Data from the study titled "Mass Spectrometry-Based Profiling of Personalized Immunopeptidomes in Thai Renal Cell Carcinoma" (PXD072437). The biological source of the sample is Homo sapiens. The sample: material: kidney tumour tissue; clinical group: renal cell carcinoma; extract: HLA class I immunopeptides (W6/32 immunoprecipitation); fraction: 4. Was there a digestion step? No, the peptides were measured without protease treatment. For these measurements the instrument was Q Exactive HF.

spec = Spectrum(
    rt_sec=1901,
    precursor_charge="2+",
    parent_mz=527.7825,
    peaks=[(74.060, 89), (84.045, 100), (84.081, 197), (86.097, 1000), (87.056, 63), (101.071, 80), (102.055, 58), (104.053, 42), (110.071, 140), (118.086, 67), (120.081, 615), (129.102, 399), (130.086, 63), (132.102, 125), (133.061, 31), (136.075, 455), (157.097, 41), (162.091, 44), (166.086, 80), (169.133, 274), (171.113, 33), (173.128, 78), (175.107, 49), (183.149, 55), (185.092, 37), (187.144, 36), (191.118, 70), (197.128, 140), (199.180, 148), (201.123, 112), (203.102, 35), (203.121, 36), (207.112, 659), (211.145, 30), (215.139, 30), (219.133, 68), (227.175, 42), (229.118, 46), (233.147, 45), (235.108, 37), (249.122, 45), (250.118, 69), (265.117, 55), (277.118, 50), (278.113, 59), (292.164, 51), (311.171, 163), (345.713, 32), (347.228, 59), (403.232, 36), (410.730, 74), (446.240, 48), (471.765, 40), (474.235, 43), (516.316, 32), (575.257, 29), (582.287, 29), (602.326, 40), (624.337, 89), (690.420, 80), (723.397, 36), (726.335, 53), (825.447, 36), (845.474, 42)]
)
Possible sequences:
1. SFPVNYKSL - confident, 99%
Modifications: none
Precursor mass error: +0.9 ppm
Bond coverage: 6 of 8
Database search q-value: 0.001
Protein's organism: Homo sapiens
Precursor neutral mass: 1053.550 Da
Order taken from the database: S1-F2, N5-Y6
Matched peaks: 84.08 imm. K-NH3, 86.10 imm. L/I, 87.06 imm. N, 120.08 imm. F, 132.10 y1, 136.08 imm. Y, 169.13 int(PV-CO), 197.13 int(PV), 201.12 y2-H2O, 207.11 a2, 219.13 y2, 235.11 b2, 250.12 int(NY-CO), 278.11 int(NY), 292.16 int(YK), 311.17 int(PVN), 347.23 y3, 410.73 y7^2+, 474.24 int(PVNY), 602.33 int(PVNYK), 624.34 y5, 723.40 y6